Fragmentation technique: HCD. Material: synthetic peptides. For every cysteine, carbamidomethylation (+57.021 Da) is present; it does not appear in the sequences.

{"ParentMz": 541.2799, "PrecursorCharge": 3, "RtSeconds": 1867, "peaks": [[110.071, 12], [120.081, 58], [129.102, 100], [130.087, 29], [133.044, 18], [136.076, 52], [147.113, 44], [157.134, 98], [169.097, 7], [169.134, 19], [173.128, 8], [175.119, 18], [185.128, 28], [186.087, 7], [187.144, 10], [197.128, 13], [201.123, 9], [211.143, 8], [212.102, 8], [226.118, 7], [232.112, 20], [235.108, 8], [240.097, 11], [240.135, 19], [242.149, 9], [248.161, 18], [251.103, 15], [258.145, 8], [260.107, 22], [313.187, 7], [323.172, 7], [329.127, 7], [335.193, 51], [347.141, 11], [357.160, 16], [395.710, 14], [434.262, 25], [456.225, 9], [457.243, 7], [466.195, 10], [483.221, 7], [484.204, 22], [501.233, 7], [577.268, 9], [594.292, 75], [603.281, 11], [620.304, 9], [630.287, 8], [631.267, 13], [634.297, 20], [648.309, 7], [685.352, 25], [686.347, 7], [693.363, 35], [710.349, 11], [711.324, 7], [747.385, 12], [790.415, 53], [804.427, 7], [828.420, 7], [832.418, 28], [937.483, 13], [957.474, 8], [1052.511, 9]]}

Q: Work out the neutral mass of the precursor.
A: Neutral mass = 3 × (m/z − 1.00728) = 1620.818 Da.

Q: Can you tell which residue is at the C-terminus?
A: It is lysine (K).

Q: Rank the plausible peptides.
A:
#1 ALQEKDFPVCVSTK (99%)

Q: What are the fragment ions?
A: imm(F) = 120.081, y1-H2O = 129.102, y1-NH3 = 130.087, imm(C(cam)) = 133.044, y1 = 147.113, a2 = 157.134, int(PV-CO) = 169.134, b2 = 185.128, int(PV) = 197.128, int(VC-CO) = 232.112, int(EK-H2O) = 240.135, int(LQ) = 242.149, y2 = 248.161, int(EK) = 258.145, int(VC) = 260.107, b3 = 313.187, int(CVS-H2O) = 329.127, y3 = 335.193, int(CVS) = 347.141, int(PVC) = 357.160, y7^2 = 395.710, y4 = 434.262, int(PVCV) = 456.225, int(QEKD) = 501.233, y5-NH3 = 577.268, y5 = 594.292, b6 = 685.352, y6 = 693.363, y12-H2O^2 = 710.349, y7 = 790.415, a7 = 804.427, b7 = 832.418, y8 = 937.483, y9 = 1052.511

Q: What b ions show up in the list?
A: b2, b3, b6 and b7.

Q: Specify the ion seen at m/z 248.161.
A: m/z 248.161 corresponds to y2, i.e. the last 2 residues (TK), charge 1+.

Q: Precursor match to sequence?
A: Theoretical m/z = 541.2800, thus error = -0.2 ppm.

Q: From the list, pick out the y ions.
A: y1, y2, y3, y4, y5, y6, y7, y8 and y9.